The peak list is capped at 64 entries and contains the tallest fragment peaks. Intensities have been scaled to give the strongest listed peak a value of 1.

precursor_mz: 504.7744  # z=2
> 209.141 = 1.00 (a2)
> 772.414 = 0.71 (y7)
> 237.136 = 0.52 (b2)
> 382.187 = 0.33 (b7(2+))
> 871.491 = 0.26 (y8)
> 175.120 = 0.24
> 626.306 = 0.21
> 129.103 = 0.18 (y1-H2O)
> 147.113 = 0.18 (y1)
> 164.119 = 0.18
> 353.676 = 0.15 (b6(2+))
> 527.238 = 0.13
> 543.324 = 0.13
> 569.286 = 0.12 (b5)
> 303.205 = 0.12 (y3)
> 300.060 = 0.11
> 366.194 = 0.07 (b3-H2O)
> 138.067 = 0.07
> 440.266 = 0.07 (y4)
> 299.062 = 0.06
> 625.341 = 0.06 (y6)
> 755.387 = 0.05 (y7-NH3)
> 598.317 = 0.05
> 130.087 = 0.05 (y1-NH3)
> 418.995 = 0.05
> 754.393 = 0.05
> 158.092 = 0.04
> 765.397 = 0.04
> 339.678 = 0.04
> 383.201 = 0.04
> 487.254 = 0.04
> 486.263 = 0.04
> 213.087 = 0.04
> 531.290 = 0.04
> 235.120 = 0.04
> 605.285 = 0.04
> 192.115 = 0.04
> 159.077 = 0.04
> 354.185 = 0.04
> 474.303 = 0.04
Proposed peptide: HVFANHGVK
Est. probability: 99%
Precursor error: +4.1 ppm; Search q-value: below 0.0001; Measured neutral mass: 1007.534 Da; Residues whose order the peaks leave open: A4-N5

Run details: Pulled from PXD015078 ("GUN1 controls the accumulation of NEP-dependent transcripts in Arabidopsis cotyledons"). Sampled organism(s): Arabidopsis thaliana. Experimental condition: strain: Col-0; genotype: wild type; material: seedlings (cotyledons); treatment: lincomycin; time: 6 days after sowing; extract: soluble protein fraction. Proteolytic enzyme: trypsin. The data come from Q Exactive.